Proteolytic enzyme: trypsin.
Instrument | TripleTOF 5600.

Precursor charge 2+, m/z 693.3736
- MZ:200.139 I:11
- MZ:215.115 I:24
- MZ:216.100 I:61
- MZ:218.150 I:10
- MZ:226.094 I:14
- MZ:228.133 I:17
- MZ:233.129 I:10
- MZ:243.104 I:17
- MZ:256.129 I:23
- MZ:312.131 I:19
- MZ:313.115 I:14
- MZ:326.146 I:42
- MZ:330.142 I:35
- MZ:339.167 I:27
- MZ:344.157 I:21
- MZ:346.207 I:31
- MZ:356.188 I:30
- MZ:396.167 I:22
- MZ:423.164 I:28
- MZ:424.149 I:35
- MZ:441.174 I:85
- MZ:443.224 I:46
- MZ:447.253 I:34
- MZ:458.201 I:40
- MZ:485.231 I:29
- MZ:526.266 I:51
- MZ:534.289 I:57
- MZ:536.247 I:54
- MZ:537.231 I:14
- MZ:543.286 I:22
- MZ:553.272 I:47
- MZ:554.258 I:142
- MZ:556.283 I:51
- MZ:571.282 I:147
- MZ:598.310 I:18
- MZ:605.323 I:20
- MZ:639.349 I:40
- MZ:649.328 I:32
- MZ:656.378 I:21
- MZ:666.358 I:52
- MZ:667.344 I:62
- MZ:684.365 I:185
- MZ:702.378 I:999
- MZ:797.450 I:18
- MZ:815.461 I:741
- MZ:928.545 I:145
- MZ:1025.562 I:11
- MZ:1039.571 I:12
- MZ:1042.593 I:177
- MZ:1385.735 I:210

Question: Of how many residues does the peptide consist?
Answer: 15 residues long.

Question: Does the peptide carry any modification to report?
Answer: No.

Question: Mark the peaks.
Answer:
  200.139 y2-H2O
  216.100 b3
  218.150 y2
  228.133 internal NI
  256.129 internal PAS
  312.131 internal SQN-H2O
  326.146 b4-H2O
  330.142 internal SQN
  344.157 b4
  346.207 y4
  441.174 b5-NH3
  443.224 internal SQNI
  447.253 y5
  458.201 b5
  485.231 internal PASTGA
  534.289 y6
  543.286 a6
  553.272 b6-H2O
  554.258 b6-NH3
  571.282 b6
  605.323 y7
  666.358 b7-H2O
  667.344 b7-NH3
  684.365 b7
  702.378 y8
  797.450 y9-H2O
  815.461 y9
  928.545 y10
  1025.562 y11-NH3
  1042.593 y11
  1385.735 precursor

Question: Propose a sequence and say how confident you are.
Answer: GASQNIIPASTGAAK (prob. 99%)